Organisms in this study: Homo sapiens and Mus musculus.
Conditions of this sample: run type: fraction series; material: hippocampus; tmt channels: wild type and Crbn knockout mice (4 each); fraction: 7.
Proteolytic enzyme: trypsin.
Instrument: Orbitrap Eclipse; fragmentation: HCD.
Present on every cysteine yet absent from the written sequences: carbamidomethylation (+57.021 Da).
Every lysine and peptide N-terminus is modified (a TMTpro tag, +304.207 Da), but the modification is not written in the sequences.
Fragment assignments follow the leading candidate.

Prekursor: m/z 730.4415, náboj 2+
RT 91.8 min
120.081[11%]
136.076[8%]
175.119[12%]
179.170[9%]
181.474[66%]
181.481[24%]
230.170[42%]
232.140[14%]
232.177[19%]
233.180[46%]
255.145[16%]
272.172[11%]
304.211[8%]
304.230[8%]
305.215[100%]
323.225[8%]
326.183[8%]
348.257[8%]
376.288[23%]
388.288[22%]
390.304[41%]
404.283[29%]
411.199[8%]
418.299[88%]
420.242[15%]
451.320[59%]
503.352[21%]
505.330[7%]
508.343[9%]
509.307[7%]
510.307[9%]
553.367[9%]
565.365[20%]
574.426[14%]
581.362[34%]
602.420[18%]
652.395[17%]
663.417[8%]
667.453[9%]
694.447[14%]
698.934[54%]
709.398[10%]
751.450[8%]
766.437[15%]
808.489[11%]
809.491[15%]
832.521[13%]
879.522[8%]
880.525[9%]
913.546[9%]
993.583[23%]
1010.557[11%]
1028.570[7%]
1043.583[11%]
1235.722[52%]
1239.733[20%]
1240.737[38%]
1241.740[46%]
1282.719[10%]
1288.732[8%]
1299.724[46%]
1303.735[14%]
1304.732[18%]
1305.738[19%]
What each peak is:
| m/z | ion |
|---|---|
| 451.320 | y1 |
| 565.365 | y2 |
| 652.395 | y3 |
| 766.437 | y4 |
| 879.522 | y5 |
| 418.299 | b1 |
| 581.362 | b2 |
| 694.447 | b3 |
| 808.489 | b4 |
| 390.304 | a1 |
| 553.367 | a2 |
| 136.076 | imm Y |
| 305.215 | whole tag |
| 880.525 | y5 13C |
Ranking:
1. LYLNSNK	confident, 99%
PTMs: only the fixed ones | Explained intensity: 32% | Bond coverage: 6 of 6 | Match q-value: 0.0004 | Precursor neutral mass: 1458.868 Da | Order not fixed by the main ion series: none